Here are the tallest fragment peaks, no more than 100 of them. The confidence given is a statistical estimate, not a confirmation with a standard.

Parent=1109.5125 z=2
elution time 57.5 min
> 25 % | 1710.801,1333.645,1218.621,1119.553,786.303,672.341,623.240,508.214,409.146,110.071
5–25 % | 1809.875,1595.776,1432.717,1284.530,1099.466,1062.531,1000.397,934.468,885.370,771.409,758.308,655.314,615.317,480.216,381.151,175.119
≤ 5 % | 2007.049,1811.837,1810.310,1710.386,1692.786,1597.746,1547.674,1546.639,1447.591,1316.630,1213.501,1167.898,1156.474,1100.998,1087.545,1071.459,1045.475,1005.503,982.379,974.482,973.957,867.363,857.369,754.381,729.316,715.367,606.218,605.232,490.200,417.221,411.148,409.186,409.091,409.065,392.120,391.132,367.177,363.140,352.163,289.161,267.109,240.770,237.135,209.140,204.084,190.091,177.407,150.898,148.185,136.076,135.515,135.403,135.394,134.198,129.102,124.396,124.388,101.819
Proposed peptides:
  [+27.9949]-NEHVDYVDVGGAYVGPTQNR	0.90
Theoretical neutral mass: 2217.0087 Da
Share of listed intensity explained: 90%
Observed mass: 2217.010 Da
Order taken from the database: N1-E2, P16-T17
Matched peaks: y1 175.119, y2 289.161, y3 417.221, y5 615.317, y6 672.341, y7 771.409, y8 934.468, y9 1005.503, y10 1062.531, y11 1119.553, y12 1218.621, y13 1333.645, y14 1432.717, y15 1595.776, y16 1710.801, y17 1809.875, y18^2+ 973.957, b3 409.146, b4 508.214, b5 623.240, b6 786.303, b7 885.370, b8 1000.397, b9 1099.466, b10 1156.474, b11 1213.501, b12 1284.530, b13 1447.591, y6-17 655.314, y7-17 754.381, y13-17 1316.630, y16-18 1692.786, b3-18 391.132, b3-17 392.120, b4-18 490.200, b5-18 605.232, b5-17 606.218, b7-18 867.363, b8-18 982.379, a3 381.151, a4 480.216, a6 758.308, parent-17^2+ 1100.998, internal HV-28 209.140, internal HV 237.135, internal EH 267.109, internal HVD 352.163, imm(H) 110.071, imm(Y) 136.076

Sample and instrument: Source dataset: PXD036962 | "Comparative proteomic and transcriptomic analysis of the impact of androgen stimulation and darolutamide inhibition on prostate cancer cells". Derived from Homo sapiens. Experimental condition: strain: VCaP; material: prostate cancer cell line. Digestion: trypsin. Instrument: Q Exactive Plus; fragmentation: HCD.